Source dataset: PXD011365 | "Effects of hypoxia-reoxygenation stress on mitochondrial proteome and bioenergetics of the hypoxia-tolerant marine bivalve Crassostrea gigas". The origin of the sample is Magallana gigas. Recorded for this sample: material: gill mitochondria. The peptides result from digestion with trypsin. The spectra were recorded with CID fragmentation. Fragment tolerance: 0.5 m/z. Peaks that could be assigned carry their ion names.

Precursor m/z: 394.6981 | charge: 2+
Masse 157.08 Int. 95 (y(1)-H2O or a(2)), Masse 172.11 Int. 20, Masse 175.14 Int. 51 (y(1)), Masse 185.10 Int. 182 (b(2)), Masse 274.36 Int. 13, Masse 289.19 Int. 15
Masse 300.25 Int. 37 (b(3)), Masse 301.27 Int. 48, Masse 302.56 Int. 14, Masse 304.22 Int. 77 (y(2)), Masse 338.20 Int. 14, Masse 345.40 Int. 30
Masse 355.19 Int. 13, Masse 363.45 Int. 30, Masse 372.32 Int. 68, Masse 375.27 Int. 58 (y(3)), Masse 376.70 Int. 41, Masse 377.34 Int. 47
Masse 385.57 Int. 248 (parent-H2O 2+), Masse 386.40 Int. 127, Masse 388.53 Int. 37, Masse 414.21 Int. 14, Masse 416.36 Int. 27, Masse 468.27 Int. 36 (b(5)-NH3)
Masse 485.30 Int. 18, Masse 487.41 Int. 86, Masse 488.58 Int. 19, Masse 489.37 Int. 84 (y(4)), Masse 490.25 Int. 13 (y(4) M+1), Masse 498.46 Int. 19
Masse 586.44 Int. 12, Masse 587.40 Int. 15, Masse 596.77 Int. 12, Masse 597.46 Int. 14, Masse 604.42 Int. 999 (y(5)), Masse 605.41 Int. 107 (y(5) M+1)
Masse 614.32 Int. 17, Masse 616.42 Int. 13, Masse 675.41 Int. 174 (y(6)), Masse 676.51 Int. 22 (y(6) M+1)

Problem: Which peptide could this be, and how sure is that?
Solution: LADNAER
Estimated confidence: 99%
Alternative assignments: none